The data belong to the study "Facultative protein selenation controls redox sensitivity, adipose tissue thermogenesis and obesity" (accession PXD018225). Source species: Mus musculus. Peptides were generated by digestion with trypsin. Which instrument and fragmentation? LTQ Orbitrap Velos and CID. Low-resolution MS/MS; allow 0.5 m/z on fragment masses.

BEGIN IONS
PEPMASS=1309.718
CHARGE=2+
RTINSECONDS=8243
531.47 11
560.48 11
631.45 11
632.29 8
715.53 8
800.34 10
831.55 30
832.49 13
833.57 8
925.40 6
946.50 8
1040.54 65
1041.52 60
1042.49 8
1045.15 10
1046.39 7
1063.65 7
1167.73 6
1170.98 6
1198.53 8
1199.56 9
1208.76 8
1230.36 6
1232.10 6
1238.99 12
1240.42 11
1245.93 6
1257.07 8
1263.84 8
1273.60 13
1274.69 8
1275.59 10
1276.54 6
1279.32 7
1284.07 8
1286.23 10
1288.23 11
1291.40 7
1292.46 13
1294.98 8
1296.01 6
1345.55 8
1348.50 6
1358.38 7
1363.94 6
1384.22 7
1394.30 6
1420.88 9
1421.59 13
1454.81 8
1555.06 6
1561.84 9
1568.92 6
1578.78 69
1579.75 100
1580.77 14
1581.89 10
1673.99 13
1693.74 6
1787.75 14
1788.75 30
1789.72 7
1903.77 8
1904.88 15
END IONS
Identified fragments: y3 (560.48), y4 (631.45), y6 (831.55), y7 (946.50), y9 (1273.60), y10 (1420.88), y12 (1578.78), y13 (1693.74), y15 (1903.77), b3 (531.47), b5 (715.53), b7 (925.40), b8 (1040.54), b10 (1198.53), b11 (1345.55), b14 (1787.75), y12-NH3 (1561.84), y14-H2O (1788.75), y6 M+1 (832.49), y9 M+1 (1274.69), y14-H2O M+1 (1789.72)
Sequence: [+229.1629]-LSTPSPLDGTFC[+125.0477]VDSIAALK[+229.1629]
Estimated confidence: almost certain, 99%
PTMs: a TMT 6/10/11-plex tag on the N-terminus, N-ethylmaleimide on C12 and a TMT 6/10/11-plex tag on K20
Elemental formula: C112[13C]8H194N24[15N]2O36S
Calculated mass: 2617.4079 Da
Intensity explained: 41%
Bonds covered: 10 of 19
Residues whose order the peaks leave open: L1-T3, P4-S5, P6-L7, G9-T10, C12-V13, S15-I16, A18-K20